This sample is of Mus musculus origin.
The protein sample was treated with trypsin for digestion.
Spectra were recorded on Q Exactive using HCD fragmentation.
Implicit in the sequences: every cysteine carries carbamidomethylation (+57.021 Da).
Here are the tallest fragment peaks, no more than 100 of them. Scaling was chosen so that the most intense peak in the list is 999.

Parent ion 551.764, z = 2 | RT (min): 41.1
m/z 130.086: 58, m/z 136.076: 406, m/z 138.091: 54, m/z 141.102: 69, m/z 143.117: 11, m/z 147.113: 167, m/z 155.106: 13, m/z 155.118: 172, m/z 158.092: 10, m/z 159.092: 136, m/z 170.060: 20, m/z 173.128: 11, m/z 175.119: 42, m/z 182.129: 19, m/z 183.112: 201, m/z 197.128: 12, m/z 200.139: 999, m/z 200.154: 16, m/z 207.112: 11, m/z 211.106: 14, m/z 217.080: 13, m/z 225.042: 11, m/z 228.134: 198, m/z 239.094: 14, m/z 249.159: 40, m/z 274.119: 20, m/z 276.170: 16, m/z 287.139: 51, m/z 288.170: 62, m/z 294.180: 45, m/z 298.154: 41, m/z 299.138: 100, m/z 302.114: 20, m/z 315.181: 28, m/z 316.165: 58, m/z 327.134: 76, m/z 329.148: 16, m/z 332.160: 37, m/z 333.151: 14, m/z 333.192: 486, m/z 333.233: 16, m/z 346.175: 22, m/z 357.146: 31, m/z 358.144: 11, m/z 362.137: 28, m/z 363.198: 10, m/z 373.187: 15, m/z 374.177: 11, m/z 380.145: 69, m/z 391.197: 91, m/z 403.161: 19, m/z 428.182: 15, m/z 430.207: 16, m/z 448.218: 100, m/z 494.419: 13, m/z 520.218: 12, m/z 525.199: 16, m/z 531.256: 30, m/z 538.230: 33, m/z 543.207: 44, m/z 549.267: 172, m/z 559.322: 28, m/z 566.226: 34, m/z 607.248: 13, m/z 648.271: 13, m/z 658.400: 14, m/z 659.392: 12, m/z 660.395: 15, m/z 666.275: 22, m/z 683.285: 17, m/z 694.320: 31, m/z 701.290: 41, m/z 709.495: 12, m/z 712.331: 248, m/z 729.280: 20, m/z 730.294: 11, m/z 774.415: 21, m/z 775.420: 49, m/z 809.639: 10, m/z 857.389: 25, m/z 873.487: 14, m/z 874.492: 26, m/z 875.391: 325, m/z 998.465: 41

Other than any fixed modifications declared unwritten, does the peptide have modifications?
No modification to report.

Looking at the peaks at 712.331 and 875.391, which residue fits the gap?
The gap equals 163.060 and corresponds to tyrosine (Y), which has a residue mass of 163.063.

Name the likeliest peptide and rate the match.
#1 NLYYTDWK [99%]

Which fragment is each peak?
200.139 = a2, 333.192 = y2, 136.076 = immonium Y, 875.391 = y6, 712.331 = y5, 228.134 = b2, 549.267 = y4, 147.113 = y1, 159.092 = immonium W, 448.218 = y3, 299.138 = int. YY-28, 391.197 = b3, 327.134 = int. YY, 380.145 = int. YTD, 130.086 = y1-17, 316.165 = y2-17, 543.207 = int. YYTD, 566.226 = int. YTDW, 694.320 = y5-18, 531.256 = y4-18, 315.181 = y2-18, 362.137 = int. YTD-18, 857.389 = y6-18, 302.114 = int. DW, 274.119 = int. DW-28, 403.161 = int. TDW, 430.207 = y3-18, 373.187 = b3-18, 428.182 = int. YYT, 211.106 = b2-17, 217.080 = int. TD

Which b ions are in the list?
b2 and b3.

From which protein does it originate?
Nidogen-1 (Nid1, P10493), residues 1160 to 1167.

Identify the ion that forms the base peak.
Ion a2 is the peak at m/z 200.139: the first 2 residues (NL), charge 1+, minus CO.